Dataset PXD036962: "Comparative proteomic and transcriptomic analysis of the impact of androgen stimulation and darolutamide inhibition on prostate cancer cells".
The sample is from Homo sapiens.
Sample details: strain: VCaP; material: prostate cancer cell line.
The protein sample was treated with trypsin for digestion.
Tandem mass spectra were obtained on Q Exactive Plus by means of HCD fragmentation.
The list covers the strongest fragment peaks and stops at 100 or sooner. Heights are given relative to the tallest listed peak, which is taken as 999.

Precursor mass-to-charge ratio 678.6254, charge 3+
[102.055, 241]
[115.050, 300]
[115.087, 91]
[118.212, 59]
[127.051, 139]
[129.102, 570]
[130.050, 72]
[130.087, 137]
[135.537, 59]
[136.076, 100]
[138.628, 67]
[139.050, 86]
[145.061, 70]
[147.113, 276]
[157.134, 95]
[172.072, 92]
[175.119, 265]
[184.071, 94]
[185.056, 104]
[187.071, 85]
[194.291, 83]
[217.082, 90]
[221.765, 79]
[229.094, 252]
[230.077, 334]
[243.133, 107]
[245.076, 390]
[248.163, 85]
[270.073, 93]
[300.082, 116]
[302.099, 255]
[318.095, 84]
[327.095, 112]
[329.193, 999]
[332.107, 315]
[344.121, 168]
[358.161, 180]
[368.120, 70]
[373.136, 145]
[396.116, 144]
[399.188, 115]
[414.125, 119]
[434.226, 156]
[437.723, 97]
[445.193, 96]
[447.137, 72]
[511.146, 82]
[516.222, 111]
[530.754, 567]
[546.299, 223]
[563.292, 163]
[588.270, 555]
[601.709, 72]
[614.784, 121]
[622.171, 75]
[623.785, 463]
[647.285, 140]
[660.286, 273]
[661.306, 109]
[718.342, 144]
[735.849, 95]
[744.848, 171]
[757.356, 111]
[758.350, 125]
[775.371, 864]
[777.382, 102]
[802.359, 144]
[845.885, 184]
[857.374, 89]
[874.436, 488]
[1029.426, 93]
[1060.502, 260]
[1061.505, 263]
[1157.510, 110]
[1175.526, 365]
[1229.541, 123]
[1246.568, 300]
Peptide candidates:
* GGNDSDELAN(deam)GEVGGDRNEK 99%
Modified residues: deamidation on N10; Chemical formula: C78H124N26O38; Precursor error: -1.3 ppm; Bonds covered: 13 of 19; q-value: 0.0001; From protein: Transport and Golgi organization protein 1 homolog (MIA3, Q5JRA6); Neutral mass: 2032.854 Da
Peaks accounted for: immonium E at 102.055, b2 at 115.050, y1-H2O at 129.102, y1-NH3 at 130.087, y1 at 147.113, internal-GN at 172.072, internal-AN(deam) at 187.071, internal-DE-CO at 217.082, b3 at 229.094, internal-ND at 230.077, internal-EL at 243.133, internal-DE at 245.076, internal-DSD-H2O at 300.082, internal-N(deam)GE at 302.099, internal-DSD at 318.095, b4-NH3 at 327.095, internal-SDE at 332.107, b4 at 344.121, internal-DEL at 358.161, internal-AN(deam)GE at 373.136, b5-NH3 at 414.125, y8++ at 437.723, internal-SDEL at 445.193, internal-DSDE at 447.137, y10++ at 530.754, y4 at 546.299, y11++ at 588.270, y12-H2O++ at 614.784, y12++ at 623.785, y6 at 718.342, y14-H2O++ at 735.849, y14++ at 744.848, y7-H2O at 757.356, y7-NH3 at 758.350, y7 at 775.371, y15++ at 802.359, y16++ at 845.885, y8 at 874.436, y10 at 1060.502, y10 iso1 at 1061.505, y11-H2O at 1157.510, y11 at 1175.526, y12-NH3 at 1229.541, y12 at 1246.568